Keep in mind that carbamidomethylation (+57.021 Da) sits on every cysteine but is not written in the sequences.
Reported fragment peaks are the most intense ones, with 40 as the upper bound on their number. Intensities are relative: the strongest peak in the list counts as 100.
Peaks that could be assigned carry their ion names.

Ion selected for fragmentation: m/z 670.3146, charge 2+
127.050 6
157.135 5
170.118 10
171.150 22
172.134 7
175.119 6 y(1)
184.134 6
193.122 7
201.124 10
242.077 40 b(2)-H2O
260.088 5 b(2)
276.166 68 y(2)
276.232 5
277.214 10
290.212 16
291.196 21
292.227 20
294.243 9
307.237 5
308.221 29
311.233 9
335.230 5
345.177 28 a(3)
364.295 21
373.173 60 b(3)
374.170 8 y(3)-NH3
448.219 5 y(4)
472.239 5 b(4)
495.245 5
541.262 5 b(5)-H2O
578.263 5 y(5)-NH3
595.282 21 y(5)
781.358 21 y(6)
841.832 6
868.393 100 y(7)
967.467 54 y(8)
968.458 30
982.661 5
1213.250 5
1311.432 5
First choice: [Carbamyl]-TDIVSWFGDTR
Chance of being right: 0.90
Molecular formula: C59H86N16O20 | Precursor mass error: -4.3 ppm | Explained intensity: 61% | From protein: Zinc fingers and homeoboxes protein 1 (ZHX1, Q9UKY1) | Species: Homo sapiens | Precursor neutral mass: 1338.615 Da

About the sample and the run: Sample origin: Homo sapiens. Recorded for this sample: strain: U2OS; treatment: hydroxyurea; time: 24 h; extract: His10-SUMO-2 conjugate purification (denaturing). Protease used: trypsin. MS/MS fragmentation: HCD.